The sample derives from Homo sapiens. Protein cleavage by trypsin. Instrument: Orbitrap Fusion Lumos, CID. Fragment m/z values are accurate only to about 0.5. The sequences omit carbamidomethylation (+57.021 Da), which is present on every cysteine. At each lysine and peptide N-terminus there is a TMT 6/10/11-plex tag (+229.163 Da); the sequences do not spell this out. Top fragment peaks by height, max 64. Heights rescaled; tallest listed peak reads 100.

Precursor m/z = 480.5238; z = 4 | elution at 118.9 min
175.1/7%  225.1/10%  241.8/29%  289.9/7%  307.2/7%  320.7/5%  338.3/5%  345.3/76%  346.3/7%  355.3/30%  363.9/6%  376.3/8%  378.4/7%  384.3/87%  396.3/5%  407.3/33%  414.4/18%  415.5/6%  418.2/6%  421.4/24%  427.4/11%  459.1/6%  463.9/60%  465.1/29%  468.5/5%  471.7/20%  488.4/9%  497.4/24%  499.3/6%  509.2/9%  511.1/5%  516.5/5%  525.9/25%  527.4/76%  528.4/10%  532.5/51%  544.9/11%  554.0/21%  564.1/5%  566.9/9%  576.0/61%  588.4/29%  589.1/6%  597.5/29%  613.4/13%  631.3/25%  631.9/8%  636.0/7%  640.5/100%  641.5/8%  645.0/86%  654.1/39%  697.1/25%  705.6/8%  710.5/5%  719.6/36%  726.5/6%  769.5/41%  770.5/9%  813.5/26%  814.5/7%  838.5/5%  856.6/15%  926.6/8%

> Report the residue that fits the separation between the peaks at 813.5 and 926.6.
Gap of 113.1 observed, consistent with residue mass 113.1 for leucine or isoleucine (L/I).

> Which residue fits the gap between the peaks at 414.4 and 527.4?
The gap amounts to 113.0; the matching residue is leucine or isoleucine (L/I) at residue mass 113.1.

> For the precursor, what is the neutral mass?
From (m/z − 1.00728) × 4 we get 1918.066 Da.

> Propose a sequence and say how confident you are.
{"PSLLESHISLMHGIR": 0.99}

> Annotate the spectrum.
ion	m/z
y1+	175.1
y4++	241.8
y5++	307.2
y3+	345.3
y6++	363.9
y10+++	384.3
b2-H2O+	396.3
y7++	407.3
b2+	414.4
b2+ iso1	415.5
y11+++	427.4
y8++	463.9
b7-H2O++	488.4
b7++	497.4
a3+	499.3
b12+++ or y14-H2O+++	525.9
b3+	527.4
b3+ iso1	528.4
y9++	532.5
b8-H2O++ or b13+++	544.9
b8++	554.0
y10-H2O++	566.9
y10++	576.0
b9-H2O++	588.4
b9++	597.5
y5+	613.4
b4+ or y11++	640.5
b10-H2O++	645.0
b10++	654.1
y12++	697.1
b11-H2O++	710.5
b11++	719.6
y6+	726.5
b5+	769.5
b5+ iso1	770.5
y7+	813.5
y7+ iso1	814.5
b6-H2O+	838.5
b6+	856.6
y8+	926.6

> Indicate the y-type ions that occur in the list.
y1, y3, y4, y5, y6, y7, y8, y9, y10, y11 and y12.

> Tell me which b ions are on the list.
b2, b3, b5, b6, b7, b8, b9, b10 and b11.

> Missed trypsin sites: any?
No site was missed.

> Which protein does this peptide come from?
Zinc finger protein 592 (ZNF592, Q92610), residues 1058 to 1072.